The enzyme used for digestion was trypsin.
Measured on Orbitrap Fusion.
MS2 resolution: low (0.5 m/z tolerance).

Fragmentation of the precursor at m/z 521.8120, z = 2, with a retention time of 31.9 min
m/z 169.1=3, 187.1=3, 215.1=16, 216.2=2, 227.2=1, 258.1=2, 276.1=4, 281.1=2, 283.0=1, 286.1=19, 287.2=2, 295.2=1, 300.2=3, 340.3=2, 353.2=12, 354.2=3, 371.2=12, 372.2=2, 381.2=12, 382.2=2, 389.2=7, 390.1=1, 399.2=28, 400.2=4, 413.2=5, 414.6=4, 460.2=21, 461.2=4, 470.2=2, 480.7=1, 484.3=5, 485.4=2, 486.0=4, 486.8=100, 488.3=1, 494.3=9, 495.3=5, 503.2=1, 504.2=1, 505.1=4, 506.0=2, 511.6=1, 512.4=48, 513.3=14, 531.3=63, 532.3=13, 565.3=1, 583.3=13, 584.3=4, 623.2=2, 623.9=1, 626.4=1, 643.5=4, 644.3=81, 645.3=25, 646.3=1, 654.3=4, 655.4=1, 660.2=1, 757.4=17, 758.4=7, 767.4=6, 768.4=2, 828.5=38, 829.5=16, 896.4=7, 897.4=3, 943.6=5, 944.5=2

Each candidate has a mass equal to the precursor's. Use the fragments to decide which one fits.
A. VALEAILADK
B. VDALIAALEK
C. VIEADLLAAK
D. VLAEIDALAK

Answer: B
Matched b and y ions per candidate: 4 for A, 17 for B, 4 for C and 3 for D.

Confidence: 0.99
Assignments: a2 187.1; b2 215.1; y2 276.1; b3 286.1; a4 or y3-H2O 371.2; b4-H2O 381.2; y3 389.2; y3+i 390.1; b4 399.2; b4+i 400.2; y4 460.2; y4+i 461.2; a5 484.3; b5-H2O 494.3; y5 531.3; y5+i 532.3; b6 583.3; b6+i 584.3; y6 644.3; y6+i 645.3; b7 654.3; b7+i 655.4; y7 757.4; y7+i 758.4; b8 767.4; b8+i 768.4; y8 828.5; y8+i 829.5; b9 896.4; b9+i 897.4; y9 943.6; y9+i 944.5